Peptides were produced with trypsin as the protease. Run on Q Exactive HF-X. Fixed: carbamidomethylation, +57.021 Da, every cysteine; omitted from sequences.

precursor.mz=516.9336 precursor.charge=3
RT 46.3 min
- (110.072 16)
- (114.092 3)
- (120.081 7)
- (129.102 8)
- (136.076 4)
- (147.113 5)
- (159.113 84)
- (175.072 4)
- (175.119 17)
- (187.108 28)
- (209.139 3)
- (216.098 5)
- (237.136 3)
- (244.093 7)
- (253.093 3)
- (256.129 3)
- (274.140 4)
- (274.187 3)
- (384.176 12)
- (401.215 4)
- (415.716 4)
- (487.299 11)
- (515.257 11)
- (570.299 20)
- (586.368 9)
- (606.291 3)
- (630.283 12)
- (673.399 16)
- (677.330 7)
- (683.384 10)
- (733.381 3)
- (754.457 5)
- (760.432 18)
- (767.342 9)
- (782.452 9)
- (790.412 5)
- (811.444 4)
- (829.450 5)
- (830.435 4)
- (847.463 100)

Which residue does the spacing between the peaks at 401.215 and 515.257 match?
They sit 114.042 apart, and that matches asparagine (N) (residue mass 114.043).

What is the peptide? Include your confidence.
RQGIDLVHDNPER, probability 0.99

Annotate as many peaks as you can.
570.299 b5+, 175.119 y1+, 110.072 immonium H, 384.176 y6++, 630.283 y5+, 515.257 y4+, 683.384 b6+, 782.452 b7+, 767.342 y6+, 754.457 a7+, 401.215 y3+